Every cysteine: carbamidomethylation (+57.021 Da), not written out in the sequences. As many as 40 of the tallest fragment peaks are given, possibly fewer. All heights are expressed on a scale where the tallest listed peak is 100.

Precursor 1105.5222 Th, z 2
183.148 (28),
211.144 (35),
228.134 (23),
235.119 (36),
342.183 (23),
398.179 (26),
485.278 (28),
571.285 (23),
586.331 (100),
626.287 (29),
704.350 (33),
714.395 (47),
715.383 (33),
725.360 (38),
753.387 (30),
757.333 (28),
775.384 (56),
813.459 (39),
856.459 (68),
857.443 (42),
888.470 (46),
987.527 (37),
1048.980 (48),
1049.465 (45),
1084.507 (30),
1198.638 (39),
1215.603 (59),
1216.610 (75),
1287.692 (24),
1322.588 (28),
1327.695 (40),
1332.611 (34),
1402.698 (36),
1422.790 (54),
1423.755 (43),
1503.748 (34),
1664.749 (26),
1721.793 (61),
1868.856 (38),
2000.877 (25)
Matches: unknown
Measured neutral mass: 2209.030 Da

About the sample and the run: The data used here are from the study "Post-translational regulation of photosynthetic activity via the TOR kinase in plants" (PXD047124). Organism of origin: Nicotiana benthamiana. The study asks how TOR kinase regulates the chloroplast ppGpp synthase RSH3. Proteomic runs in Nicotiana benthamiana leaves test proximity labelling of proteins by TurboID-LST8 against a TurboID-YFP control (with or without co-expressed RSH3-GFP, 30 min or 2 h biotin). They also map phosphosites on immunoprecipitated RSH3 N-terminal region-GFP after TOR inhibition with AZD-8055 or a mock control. Experimental condition: material: leaf; treatment: AZD-8055 (TOR inhibitor); dose: 10 µM. Proteolysis: trypsin. Fragmentation by HCD; spectra measured on Q Exactive.